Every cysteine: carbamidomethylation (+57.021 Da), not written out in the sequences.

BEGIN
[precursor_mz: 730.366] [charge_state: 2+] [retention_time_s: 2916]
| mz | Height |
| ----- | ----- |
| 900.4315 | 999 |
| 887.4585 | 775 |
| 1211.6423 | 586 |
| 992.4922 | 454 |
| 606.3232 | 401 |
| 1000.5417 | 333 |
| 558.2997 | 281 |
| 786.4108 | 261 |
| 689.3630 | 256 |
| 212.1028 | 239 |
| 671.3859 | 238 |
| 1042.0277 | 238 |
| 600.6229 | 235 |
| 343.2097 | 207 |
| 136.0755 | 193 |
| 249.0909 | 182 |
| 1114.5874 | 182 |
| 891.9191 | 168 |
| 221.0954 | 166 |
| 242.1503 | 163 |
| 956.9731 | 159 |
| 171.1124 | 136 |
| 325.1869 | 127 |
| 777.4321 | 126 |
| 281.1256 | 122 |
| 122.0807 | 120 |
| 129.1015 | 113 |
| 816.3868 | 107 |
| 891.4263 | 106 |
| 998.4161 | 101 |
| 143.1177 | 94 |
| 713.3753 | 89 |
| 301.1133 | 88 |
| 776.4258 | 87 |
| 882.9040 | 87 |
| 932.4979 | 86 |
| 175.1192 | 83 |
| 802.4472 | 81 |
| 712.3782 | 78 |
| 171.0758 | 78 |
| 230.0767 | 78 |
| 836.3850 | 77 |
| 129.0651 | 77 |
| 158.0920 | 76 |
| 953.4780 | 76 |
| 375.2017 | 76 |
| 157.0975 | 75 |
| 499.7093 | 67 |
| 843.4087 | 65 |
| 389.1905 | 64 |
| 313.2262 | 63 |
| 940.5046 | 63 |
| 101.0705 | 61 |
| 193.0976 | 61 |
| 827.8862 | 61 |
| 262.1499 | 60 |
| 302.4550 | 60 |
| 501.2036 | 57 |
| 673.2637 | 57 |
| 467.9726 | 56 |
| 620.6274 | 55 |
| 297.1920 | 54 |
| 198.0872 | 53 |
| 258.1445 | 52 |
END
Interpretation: M[Oxidation]TPNITDISQPAR
Estimated probability: 99%
Molecular formula: C60H102N18O22S; Monoisotopic mass: 1458.7137 Da; Cleavages seen: 9 of 12; Protein match: dihydropyrimidine dehydrogenase (NADP(+)) (KIW84_010769, A0A9D4YPW3); Residues: 228-240; Species: Pisum sativum; Precursor neutral mass: 1458.717 Da; Order taken from the database: M1-T2, S9-Q10, P11-A12
Peak assignments:
- 101.0705: immonium Q
- 158.0920: y1-NH3
- 175.1192: y1
- 221.0954: a2
- 249.0909: b2
- 325.1869: internal-PNI
- 343.2097: y3
- 558.2997: y5
- 606.3232: y11^2+
- 671.3859: y6
- 786.4108: y7
- 887.4585: y8
- 1000.5417: y9
- 1114.5874: y10
- 1211.6423: y11

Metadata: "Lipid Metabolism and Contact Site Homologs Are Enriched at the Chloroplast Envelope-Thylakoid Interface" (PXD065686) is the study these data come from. Material from Lathyrus oleraceus was analysed. The proteins were cleaved with trypsin. Instrument: Orbitrap Eclipse.